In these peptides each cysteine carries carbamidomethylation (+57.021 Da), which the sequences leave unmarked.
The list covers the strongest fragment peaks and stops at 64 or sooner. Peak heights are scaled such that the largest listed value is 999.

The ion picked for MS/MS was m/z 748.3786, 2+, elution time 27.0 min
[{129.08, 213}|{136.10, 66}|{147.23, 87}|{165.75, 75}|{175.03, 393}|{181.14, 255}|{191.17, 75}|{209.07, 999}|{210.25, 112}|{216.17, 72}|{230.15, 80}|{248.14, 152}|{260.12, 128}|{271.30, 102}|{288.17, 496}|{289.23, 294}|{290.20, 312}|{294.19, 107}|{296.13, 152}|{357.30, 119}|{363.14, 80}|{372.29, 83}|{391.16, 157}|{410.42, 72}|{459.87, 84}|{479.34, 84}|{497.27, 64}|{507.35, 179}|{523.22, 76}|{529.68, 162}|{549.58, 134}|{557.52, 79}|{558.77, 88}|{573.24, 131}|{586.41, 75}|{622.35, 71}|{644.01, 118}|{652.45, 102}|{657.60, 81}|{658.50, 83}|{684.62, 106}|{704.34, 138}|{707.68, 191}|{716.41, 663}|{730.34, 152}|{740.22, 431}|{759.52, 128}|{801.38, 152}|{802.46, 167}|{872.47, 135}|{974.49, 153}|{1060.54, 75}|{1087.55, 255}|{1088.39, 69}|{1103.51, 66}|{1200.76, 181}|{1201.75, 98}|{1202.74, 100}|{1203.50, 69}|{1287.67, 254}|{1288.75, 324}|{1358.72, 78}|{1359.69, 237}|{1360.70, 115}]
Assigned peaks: {"y1": 175.03, "a2": 181.14, "b2-H2O": 191.17, "b2": 209.07, "b3": 296.13, "y3 or b4-H2O": 391.16, "b5": 523.22, "y5-H2O": 573.24, "y6": 704.34, "p-NH3²⁺": 740.22, "y7": 801.38, "y8": 872.47, "y10": 1087.55, "y10+i": 1088.39, "y12": 1287.67, "y13": 1358.72}
Best candidate: HASINTAPIAESER
P(correct): 99%
Molecular formula: C62H102N20O23; Calculated monoisotopic mass: 1494.7427 Da; Intensity explained: 35%; Bonds covered: 9 of 13; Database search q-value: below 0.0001; From protein: Response regulator receiver domain protein (MSMEI_6082, I7FUF6); Residues: 123-136; Order not fixed by the main ion series: I9-E13

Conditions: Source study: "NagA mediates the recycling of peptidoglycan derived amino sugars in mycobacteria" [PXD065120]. Taxon: Mycolicibacterium smegmatis. Recorded for this sample: material: whole cells; medium: Middlebrook 7H9; time: mid-exponential phase (OD600 0.8); genotype: nagA deletion mutant. The proteins had been digested by trypsin. The instrument in this experiment was Orbitrap Fusion. Low-resolution MS/MS; allow 0.5 m/z on fragment masses.